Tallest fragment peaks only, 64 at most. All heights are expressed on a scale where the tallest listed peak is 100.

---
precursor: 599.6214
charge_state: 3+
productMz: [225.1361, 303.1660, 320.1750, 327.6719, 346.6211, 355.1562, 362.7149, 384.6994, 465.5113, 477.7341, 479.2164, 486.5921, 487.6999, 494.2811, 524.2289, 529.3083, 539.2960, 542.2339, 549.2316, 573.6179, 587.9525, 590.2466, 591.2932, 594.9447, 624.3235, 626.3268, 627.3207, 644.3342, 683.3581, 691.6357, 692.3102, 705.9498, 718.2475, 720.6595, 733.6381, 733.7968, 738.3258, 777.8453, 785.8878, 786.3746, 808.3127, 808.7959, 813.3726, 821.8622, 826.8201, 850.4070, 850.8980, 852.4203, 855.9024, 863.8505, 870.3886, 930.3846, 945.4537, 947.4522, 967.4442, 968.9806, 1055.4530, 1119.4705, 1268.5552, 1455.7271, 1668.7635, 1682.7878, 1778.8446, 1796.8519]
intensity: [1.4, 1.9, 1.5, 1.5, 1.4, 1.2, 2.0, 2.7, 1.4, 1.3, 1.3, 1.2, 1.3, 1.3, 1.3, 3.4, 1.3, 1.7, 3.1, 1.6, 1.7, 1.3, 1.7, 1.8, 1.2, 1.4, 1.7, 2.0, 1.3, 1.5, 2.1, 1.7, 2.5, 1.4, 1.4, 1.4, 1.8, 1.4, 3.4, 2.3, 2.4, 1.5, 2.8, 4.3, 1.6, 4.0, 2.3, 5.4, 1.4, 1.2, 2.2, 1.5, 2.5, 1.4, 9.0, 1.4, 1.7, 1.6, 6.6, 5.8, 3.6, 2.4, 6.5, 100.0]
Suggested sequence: PEDRKPEDWDERPK
ID confidence: very strong
Elemental formula: C77H117N23O27 | Calculated monoisotopic mass: 1795.8489 Da | Precursor error: -3.6 ppm | Protein match: Calnexin (Canx, P35564) | Location: 280-293 | Neutral mass: 1795.842 Da | Peptide ends: one end was not made by the enzyme | Residues whose order the peaks leave open: R4-K5, P6-E7, E11-K14
Labelled peaks:
1796.8519	p+
967.4442	b8+
1268.5552	b10+
1455.7271	y11+
852.4203	b7+
850.4070	y13++
785.8878	y12++
529.3083	y4+
945.4537	y7+
1682.7878	y13-NH3+
644.3342	y5+
626.3268	b5+

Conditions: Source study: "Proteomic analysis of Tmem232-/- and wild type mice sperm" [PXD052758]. Sampled organism(s): Mus musculus. Sample details: material: sperm from caudal epididymis; time: 8 weeks old; multiplexed genotypes: Tmem232 knockout and wild type. Digestion of the proteins employed trypsin. Instrument | timsTOF Pro. Fragment m/z values are singly charged equivalents where a charge could be assigned, and as recorded otherwise.